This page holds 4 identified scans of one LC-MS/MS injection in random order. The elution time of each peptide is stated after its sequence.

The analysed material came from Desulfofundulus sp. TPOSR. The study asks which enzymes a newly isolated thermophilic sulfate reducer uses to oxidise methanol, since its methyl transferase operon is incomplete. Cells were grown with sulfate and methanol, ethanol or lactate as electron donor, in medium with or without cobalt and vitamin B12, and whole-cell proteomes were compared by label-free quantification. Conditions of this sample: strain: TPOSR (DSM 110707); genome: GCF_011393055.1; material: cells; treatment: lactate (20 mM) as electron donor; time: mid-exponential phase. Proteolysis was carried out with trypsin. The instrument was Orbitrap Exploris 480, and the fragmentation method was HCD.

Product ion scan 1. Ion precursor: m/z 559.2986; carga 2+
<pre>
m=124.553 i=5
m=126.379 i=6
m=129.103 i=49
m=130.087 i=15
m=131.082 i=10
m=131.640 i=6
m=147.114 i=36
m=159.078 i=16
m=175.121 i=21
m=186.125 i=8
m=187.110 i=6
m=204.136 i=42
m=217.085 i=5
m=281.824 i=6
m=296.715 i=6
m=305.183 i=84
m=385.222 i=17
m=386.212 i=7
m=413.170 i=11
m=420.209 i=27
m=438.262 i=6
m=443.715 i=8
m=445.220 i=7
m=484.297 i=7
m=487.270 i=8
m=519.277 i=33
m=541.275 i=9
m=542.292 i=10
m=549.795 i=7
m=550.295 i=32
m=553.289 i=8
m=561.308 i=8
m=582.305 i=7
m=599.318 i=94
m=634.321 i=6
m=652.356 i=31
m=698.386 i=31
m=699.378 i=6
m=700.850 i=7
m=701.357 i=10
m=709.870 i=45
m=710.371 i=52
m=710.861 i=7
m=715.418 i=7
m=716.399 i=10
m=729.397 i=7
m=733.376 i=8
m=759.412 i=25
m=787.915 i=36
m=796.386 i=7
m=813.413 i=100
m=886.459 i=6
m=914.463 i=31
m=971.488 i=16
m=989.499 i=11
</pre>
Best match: RIDVDVN[Deamidated]TGK
Reliability: secure
Marked peaks: y1-H2O at 129.103 | y1-NH3 at 130.087 | int. TG-CO at 131.082 | y1 at 147.114 | int. TG at 159.078 | y2-H2O at 186.125 | y2-NH3 at 187.110 | y2 at 204.136 | int. N[Deamidated]T at 217.085 | y3 at 305.183 | b3 at 385.222 | y4 at 420.209 | y5 at 519.277 | precursor-H2O^2+ at 550.295 | b5 at 599.318 | b6 at 698.386 | y7 at 733.376 | b7-NH3 at 796.386 | b7 at 813.413 | b8 at 914.463 | b9 at 971.488
RT: 14.5 min

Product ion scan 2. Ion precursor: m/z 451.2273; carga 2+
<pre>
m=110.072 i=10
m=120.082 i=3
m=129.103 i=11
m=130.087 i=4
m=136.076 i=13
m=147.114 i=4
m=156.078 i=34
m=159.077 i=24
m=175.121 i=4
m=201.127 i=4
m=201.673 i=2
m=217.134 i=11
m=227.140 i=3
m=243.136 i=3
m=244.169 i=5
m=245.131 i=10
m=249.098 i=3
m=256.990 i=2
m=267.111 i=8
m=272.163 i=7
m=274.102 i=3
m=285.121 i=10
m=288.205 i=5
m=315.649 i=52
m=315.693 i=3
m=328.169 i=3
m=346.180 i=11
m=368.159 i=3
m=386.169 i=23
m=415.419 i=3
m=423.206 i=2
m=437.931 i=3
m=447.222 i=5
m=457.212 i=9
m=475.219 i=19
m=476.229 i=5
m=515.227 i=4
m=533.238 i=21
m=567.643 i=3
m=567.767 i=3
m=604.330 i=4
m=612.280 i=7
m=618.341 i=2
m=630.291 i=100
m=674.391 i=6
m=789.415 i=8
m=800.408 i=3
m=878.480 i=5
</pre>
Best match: TGIPFTEH
Reliability: secure
Marked peaks: immonium H at 110.072 | immonium F at 120.082 | y1 at 156.078 | b2 at 159.077 | int. PF-CO at 217.134 | a3 at 244.169 | int. PF at 245.131 | y2-H2O at 267.111 | b3 at 272.163 | y2 at 285.121 | y5^2+ at 315.649 | int. PFT-H2O at 328.169 | int. PFT at 346.180 | y3-H2O at 368.159 | y3 at 386.169 | int. PFTE at 475.219 | y4-H2O at 515.227 | y4 at 533.238 | y5-H2O at 612.280 | y5 at 630.291
RT: 23.9 min

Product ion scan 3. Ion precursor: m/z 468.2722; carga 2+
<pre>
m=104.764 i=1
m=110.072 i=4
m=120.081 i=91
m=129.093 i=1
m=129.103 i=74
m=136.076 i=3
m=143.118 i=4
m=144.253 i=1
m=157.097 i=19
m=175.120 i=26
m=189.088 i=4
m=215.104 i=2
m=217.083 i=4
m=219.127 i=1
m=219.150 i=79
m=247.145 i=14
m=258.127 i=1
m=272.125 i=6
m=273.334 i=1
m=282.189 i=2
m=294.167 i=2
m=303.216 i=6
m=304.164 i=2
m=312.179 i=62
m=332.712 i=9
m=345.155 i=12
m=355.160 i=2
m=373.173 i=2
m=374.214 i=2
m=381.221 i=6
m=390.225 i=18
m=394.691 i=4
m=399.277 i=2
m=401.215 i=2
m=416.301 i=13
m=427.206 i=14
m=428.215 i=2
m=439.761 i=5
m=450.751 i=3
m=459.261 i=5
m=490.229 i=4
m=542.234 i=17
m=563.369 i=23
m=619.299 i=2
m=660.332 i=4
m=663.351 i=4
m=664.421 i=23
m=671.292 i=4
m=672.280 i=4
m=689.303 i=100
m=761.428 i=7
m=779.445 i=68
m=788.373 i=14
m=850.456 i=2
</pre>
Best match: GVDTFLKR
Reliability: secure
Marked peaks: immonium F at 120.081 | a2 at 129.103 | b2 at 157.097 | y1 at 175.120 | int. DT-CO at 189.088 | int. VD at 215.104 | int. DT at 217.083 | b3 at 272.125 | y4^2+ at 282.189 | y2 at 303.216 | y5^2+ at 332.712 | b4-H2O at 355.160 | b4 at 373.173 | y6-H2O^2+ at 381.221 | y6^2+ at 390.225 | y3-NH3 at 399.277 | y3 at 416.301 | y7^2+ at 439.761 | precursor-H2O^2+ at 459.261 | y4 at 563.369 | y5 at 664.421 | b7 at 761.428 | y6 at 779.445
RT: 19.7 min

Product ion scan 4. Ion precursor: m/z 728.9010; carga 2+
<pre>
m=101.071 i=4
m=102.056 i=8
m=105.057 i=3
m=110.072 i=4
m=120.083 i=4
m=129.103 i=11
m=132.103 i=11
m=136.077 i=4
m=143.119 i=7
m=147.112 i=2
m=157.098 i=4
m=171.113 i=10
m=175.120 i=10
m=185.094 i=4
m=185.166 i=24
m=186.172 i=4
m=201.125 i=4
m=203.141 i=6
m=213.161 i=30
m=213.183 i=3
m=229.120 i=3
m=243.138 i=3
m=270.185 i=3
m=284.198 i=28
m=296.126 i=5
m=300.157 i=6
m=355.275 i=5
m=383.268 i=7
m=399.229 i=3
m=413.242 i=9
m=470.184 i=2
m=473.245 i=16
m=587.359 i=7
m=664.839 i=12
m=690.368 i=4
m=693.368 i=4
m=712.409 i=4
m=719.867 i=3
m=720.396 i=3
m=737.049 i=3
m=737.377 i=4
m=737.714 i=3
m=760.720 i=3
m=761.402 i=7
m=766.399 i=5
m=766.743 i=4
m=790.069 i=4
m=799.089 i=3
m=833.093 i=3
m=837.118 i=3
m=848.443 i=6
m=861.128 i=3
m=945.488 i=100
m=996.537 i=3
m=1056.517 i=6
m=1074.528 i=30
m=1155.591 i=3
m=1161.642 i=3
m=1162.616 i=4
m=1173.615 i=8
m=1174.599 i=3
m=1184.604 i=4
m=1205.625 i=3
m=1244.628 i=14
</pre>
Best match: LVAVEPSACPTLTR
Reliability: secure
Marked peaks: immonium E at 102.056 | int. VA-CO at 143.119 | int. PS-CO at 157.098 | int. VA at 171.113 | y1 at 175.120 | int. PS at 185.094 | a2 at 185.166 | int. VE-CO at 201.125 | b2 at 213.161 | int. VE at 229.120 | int. VAV at 270.185 | b3 at 284.198 | int. AVE at 300.157 | a4 at 355.275 | b4 at 383.268 | int. VAVE at 399.229 | int. PTLT at 413.242 | y9^2+ at 473.245 | y5 at 587.359 | y6 at 690.368 | precursor-NH3^2+ at 720.396 | y7 at 761.402 | y8 at 848.443 | y9 at 945.488 | y10-H2O at 1056.517 | y10 at 1074.528 | y11-H2O at 1155.591 | y11 at 1173.615 | y12 at 1244.628
RT: 27.0 min